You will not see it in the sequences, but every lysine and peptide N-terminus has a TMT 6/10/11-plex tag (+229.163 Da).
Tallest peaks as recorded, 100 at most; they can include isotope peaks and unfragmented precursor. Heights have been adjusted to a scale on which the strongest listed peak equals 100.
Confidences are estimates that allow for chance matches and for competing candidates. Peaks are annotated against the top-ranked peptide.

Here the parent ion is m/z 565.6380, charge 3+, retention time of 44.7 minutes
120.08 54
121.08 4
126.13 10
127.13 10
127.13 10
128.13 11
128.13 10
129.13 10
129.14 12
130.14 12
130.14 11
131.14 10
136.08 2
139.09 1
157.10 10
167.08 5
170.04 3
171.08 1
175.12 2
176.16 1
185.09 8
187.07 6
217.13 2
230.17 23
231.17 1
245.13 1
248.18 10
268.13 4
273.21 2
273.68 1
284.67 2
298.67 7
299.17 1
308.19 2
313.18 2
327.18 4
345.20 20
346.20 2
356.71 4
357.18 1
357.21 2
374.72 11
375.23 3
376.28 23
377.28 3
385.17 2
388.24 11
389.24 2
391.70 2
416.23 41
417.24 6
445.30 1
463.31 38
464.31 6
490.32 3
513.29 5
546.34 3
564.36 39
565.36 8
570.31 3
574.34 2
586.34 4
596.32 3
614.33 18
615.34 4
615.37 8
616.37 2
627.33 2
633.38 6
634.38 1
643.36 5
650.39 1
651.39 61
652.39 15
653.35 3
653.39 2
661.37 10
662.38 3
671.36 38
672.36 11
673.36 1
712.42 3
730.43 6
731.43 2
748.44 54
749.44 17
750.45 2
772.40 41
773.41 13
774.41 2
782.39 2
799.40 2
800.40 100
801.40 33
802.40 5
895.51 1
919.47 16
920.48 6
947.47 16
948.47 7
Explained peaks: 376.28 [y1], 463.31 [y2], 651.39 [y4], 748.44 [y5], 374.72 [y5^2], 895.51 [y6], 345.20 [b1], 416.23 [b2], 513.29 [b3], 614.33 [b4], 671.36 [b5], 800.40 [b6], 947.47 [b7], 445.30 [y2-H2O], 546.34 [y3-H2O], 273.68 [y3-H2O^2], 633.38 [y4-H2O], 730.43 [y5-H2O], 596.32 [b4-H2O], 653.35 [b5-H2O], 782.39 [b6-H2O], 388.24 [a2], 586.34 [a4], 643.36 [a5], 772.40 [a6], 919.47 [a7], 157.10 [int. PS-CO], 167.08 [int. PS-H2O], 185.09 [int. PS], 187.07 [int. GE], 217.13 [int. FP-CO], 245.13 [int. FP], 385.17 [int. PTGE], 120.08 [Imm-F], 230.17 [cleaved tag], 126.13 [reporter], 127.13 [reporter], 127.13 [reporter], 128.13 [reporter], 128.13 [reporter], 129.13 [reporter], 129.14 [reporter], 130.14 [reporter], 130.14 [reporter], 131.14 [reporter], 121.08 [Imm-F 13C], 231.17 [cleaved tag 13C], 346.20 [b1 13C], 375.23 [y5^2 13C], 377.28 [y1 13C], 389.24 [a2 13C], 417.24 [b2 13C], 464.31 [y2 13C], 615.34 [b4 13C], 634.38 [y4-H2O 13C], 652.39 [y4 13C], 653.39 [y4 13C2], 672.36 [b5 13C], 673.36 [b5 13C2], 731.43 [y5-H2O 13C], 749.44 [y5 13C], 750.45 [y5 13C2], 773.41 [a6 13C], 774.41 [a6 13C2], 801.40 [b6 13C], 802.40 [b6 13C2], 920.48 [a7 13C], 948.47 [b7 13C]
Candidates:
* DAPTGEFPSTSK - 0.99
Elemental formula: C69[13C]8H121N15[15N]2O25
Theoretical neutral mass: 1693.8929 Da
Precursor error: -0.4 ppm
Share of listed intensity explained: 86%
Bonds covered: 10 of 11
Source protein: Piezo-type mechanosensitive ion channel component (Piezo, M9MSG8)
Position in protein: 1446-1457
Species: Drosophila melanogaster
Observed mass: 1693.892 Da
Stretches of unproven order: S9-T10

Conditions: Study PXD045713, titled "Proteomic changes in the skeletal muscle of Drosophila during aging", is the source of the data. The origin of the sample is Drosophila melanogaster. The sample: run type: fraction series; strain: w1118; material: thorax (skeletal muscle), male; mixed conditions: age 1 week and 8 weeks; fraction: 8. Peptides were produced with trypsin as the protease. Acquired on Orbitrap Fusion with HCD.